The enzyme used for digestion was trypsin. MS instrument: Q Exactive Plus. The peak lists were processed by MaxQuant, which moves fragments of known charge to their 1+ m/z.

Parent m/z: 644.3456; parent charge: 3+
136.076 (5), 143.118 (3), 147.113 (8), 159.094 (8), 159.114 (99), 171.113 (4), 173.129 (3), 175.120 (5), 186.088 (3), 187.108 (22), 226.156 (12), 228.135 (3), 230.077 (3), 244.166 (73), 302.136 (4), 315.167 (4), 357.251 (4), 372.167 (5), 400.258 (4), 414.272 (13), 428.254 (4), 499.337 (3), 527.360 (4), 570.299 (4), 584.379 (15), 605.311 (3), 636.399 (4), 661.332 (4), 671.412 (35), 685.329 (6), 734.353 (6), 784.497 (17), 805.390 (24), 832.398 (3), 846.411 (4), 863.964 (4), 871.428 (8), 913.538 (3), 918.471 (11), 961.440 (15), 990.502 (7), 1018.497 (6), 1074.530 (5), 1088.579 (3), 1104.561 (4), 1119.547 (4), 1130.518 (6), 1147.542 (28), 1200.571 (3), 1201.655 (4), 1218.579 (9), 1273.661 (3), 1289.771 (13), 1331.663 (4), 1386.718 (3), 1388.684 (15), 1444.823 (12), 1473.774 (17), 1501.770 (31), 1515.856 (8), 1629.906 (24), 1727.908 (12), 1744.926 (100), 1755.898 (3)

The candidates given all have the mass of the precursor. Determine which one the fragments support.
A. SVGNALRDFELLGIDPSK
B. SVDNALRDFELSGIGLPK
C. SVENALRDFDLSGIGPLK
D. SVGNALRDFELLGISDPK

Candidate B.

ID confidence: 99%
Identified fragments:
- 143.118: GI-CO internal
- 147.113: y1
- 159.114: a2
- 171.113: GI internal
- 186.088: NA internal
- 187.108: b2
- 226.156: y2-H2O
- 228.135: GIG internal
- 230.077: DN internal
- 244.166: y2
- 302.136: b3
- 315.167: SGIG internal
- 357.251: y3
- 414.272: y4
- 527.360: y5
- 584.379: y6
- 671.412: y7
- 784.497: y8
- 863.964: y16-H2O++
- 871.428: b8
- 913.538: y9
- 990.502: a9
- 1018.497: b9
- 1119.547: a10
- 1130.518: b10-NH3
- 1147.542: b10
- 1444.823: y13
- 1515.856: y14
- 1629.906: y15
- 1727.908: y16-NH3
- 1744.926: y16